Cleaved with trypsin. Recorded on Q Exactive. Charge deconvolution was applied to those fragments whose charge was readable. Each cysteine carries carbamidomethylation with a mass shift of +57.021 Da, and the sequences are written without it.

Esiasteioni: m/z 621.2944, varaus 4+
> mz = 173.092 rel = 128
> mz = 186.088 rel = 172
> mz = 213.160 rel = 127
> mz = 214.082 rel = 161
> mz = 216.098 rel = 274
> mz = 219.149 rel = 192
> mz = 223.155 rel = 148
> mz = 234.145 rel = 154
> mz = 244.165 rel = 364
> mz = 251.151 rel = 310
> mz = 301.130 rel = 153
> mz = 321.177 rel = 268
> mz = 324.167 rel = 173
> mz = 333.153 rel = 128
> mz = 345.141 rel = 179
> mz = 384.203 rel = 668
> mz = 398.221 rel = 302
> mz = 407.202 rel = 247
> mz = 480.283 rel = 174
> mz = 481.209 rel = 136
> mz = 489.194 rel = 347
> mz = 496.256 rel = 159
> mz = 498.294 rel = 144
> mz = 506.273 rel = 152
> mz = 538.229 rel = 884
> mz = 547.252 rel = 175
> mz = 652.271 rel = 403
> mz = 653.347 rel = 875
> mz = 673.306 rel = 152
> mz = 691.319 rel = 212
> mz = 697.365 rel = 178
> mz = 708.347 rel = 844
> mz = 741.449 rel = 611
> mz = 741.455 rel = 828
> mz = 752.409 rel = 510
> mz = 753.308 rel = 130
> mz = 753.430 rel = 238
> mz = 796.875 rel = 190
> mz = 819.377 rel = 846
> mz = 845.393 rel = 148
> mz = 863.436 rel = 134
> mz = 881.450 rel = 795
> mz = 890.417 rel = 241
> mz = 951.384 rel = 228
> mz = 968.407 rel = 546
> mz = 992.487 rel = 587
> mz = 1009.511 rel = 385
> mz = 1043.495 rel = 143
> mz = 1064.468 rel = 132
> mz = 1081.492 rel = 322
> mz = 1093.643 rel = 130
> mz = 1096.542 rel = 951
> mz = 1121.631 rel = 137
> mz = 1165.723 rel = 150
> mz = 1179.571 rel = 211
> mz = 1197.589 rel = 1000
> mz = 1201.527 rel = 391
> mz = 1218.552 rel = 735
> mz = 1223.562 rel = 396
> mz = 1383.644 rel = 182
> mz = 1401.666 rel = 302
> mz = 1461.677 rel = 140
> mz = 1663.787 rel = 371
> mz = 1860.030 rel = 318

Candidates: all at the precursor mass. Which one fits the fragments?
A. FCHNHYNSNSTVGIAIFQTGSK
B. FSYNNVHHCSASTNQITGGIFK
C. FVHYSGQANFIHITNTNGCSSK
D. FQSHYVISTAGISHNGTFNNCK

Choose C, FVHYSGQANFIHITNTNGCSSK. Looking at matched b and y ions, we get 1 for A, 1 for B, 15 for C and 0 for D.

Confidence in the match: 99%
Assignments:
234.145 → y2+
321.177 → y3+
481.209 → y4+
538.229 → y5+
652.271 → y6+
968.407 → y9+
1081.492 → y10+
1218.552 → y11+
796.875 → y14++
1663.787 → y15+
384.203 → b3+
691.319 → b6+
819.377 → b7+
890.417 → b8+
1401.666 → b12+
951.384 → y9-NH3+
1064.468 → y10-NH3+
1201.527 → y11-NH3+
1461.677 → y13-NH3+
673.306 → b6-H2O+
219.149 → a2+
333.153 → internal ANF
398.221 → internal FIH